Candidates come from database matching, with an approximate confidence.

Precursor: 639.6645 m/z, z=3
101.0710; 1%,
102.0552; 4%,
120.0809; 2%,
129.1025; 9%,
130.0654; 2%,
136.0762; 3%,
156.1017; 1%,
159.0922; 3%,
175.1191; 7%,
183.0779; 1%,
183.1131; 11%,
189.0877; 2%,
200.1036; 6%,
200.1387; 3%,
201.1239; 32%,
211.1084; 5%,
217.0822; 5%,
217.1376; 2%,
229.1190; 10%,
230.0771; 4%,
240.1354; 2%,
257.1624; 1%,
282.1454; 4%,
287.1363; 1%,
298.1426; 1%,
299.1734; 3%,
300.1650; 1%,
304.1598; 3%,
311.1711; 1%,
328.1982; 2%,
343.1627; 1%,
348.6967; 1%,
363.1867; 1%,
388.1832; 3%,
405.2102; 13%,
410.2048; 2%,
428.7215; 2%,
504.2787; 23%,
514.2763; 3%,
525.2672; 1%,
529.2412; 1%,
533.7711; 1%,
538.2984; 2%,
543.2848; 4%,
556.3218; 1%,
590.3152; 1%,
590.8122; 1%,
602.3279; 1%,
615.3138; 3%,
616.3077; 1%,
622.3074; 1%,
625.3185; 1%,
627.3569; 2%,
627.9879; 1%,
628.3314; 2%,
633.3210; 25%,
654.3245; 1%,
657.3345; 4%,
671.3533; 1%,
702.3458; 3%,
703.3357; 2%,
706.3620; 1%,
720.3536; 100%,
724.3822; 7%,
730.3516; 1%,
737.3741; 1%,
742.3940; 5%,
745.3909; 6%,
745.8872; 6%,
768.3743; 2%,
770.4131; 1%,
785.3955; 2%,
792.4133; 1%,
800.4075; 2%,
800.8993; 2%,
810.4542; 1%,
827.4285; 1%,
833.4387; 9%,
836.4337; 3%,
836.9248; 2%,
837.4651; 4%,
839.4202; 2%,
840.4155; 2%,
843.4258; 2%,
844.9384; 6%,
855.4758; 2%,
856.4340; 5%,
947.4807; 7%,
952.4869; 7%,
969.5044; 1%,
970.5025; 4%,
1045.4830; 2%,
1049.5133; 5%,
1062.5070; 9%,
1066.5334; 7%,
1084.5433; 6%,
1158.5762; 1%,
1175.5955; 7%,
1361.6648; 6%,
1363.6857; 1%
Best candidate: EVAQKWLDNISEVTER [confident]
Elemental formula: C83H133N23O29
Error: +4.0 ppm
Intensity explained: 79%
Cleavages seen: 13 of 15
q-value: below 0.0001
Protein match: S-adenosylmethionine synthase (mat, P0CW63)
Protein positions: 381-396
Organism: Methanococcus maripaludis
Labelled peaks:
720.3536  y(6)
201.1239  a(2)
633.3210  y(5)
504.2787  y(4)
405.2102  y(3)
229.1190  b(2)
833.4387  y(7)
1062.5070  y(9)
952.4869  b(8)-H2O
1066.5334  b(9)-H2O
1175.5955  y(10)
175.1191  y(1)
724.3822  b(6)-H2O
947.4807  y(8)
200.1036  AQ internal
844.9384  y(14)(2+)
1084.5433  b(9)
1361.6648  y(11)
745.8872  y(12)(2+)+i
745.3909  y(12)(2+)
742.3940  b(6)
217.0822  SE internal
211.1084  b(2)-H2O
970.5025  b(8)
102.0552  a(1)
282.1454  b(3)-H2O
837.4651  b(7)-H2O
230.0771  DN internal
702.3458  y(6)-H2O
514.2763  AQKW internal
388.1832  y(3)-NH3
159.0922  imm W
615.3138  y(5)-H2O
299.1734  VAQ internal
304.1598  y(2)
800.8993  y(13)-NH3(2+)
410.2048  b(4)-H2O
1045.4830  y(9)-NH3
855.4758  b(7)
189.0877  SE-CO internal
328.1982  AQK internal
538.2984  b(5)-H2O
800.4075  y(13)-H2O(2+)
529.2412  WLDN internal
257.1624  QK internal
363.1867  b(6)-NH3(2+)
343.1627  LDN internal
1158.5762  y(10)-NH3
590.8122  b(10)-H2O(2+)+i
533.7711  b(9)-H2O(2+)
556.3218  QKWL internal
590.3152  b(10)-H2O(2+)
101.0710  imm Q
287.1363  y(2)-NH3

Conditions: The study's record names Nitratidesulfovibrio vulgaris str. Hildenborough and Methanococcus maripaludis S2. The sample: treatment: monoculture; material: whole cells; medium: CCMA medium, anaerobic, 37 °C; time: stationary phase. The digest was prepared with trypsin. The instrument was Orbitrap Exploris 480, and the fragmentation method was HCD.